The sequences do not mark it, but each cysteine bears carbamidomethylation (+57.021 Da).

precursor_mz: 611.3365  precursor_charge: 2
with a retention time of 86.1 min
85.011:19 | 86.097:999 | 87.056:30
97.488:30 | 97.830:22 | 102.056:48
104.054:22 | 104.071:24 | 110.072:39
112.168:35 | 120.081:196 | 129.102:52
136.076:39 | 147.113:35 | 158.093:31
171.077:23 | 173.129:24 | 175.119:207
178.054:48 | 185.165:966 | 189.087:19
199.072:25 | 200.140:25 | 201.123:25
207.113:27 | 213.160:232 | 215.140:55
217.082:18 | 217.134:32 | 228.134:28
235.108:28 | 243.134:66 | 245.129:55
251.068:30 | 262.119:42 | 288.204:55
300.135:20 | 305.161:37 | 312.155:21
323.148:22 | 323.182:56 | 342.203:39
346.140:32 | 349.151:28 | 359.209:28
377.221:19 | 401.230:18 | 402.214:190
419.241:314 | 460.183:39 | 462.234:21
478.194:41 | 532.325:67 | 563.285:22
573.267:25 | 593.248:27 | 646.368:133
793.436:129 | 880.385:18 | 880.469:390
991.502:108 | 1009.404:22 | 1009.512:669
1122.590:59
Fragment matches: 86.10 (L/I immonium) | 185.17 (a2) | 1009.51 (y8) | 880.47 (y7) | 419.24 (y3) | 213.16 (b2) | 175.12 (y1) | 120.08 (F immonium) | 402.21 (y3-NH3) | 646.37 (y5) | 793.44 (y6) | 991.50 (y8-H2O) | 532.33 (y4) | 243.13 (int(IE)) | 1122.59 (y9) | 245.13 (int(PF)) | 215.14 (int(IE-CO)) | 102.06 (E immonium) | 262.12 (int(FN)) | 478.19 (int(ESFN)) | 342.20 (b3) | 305.16 (y2-NH3) | 217.13 (int(PF-CO)) | 158.09 (y1-NH3) | 87.06 (N immonium) | 235.11 (int(SF)) | 349.15 (int(SFN)) | 228.13 (int(NI)) | 207.11 (int(SF-CO)) | 200.14 (int(NI-CO)) | 199.07 (int(ES-H2O)) | 462.23 (int(SFNI)) | 189.09 (int(ES-CO)) | 217.08 (int(ES)) | 401.23 (y3-H2O)
Candidate: VIESFNIPFR, probability 0.99
Calculated mass: 1220.6554 Da | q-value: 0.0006 | Residues the ladder does not order: P8-F9

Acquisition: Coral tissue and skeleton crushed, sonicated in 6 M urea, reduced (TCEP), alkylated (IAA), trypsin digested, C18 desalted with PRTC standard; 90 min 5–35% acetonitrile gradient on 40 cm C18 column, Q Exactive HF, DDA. Sample conditions: organism: Montipora capitata; material: coral tissue and skeletal matrix. The proteins underwent trypsin digestion. Dissociation method: HCD.